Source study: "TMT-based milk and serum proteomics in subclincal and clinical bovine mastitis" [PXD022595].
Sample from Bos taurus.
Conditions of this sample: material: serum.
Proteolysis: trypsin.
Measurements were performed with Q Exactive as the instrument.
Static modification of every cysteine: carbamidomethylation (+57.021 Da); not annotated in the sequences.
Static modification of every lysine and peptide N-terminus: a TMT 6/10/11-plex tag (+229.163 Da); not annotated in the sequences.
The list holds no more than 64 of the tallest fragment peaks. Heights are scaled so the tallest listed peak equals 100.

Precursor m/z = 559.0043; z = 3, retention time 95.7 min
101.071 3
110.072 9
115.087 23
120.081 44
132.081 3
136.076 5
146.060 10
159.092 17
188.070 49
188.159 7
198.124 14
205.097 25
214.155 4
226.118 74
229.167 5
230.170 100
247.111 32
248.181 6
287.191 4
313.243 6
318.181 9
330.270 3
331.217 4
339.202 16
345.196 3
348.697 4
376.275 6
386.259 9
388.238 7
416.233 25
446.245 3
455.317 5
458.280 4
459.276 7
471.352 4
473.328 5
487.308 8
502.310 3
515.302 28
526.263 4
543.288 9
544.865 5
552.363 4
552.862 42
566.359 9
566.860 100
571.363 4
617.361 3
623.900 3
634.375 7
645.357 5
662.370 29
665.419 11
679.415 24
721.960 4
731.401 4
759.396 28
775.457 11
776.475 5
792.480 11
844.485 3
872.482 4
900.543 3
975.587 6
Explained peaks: imm. Q (101.071) | imm. F (120.081) | imm. W (159.092) | y1 (205.097) | intact tag (230.170) | b1 (287.191) | y2 (318.181) | internal PQL (339.202) | a2 (388.238) | b2 (416.233) | a3 (487.308) | b3 (515.302) | y4-NH3 (526.263) | y4 (543.288) | b6++ (566.860) | a4 (634.375) | b4 (662.370) | b8++ (679.415) | b5 (775.457) | y5 (900.543)
ID: GEVFIKPQLW, 0.99
Theoretical neutral mass: 1673.9911 Da
Backbone bonds with an ion: 8 of 9
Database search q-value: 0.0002
Species: Bos taurus
Order not fixed by the main ion series: P7-Q8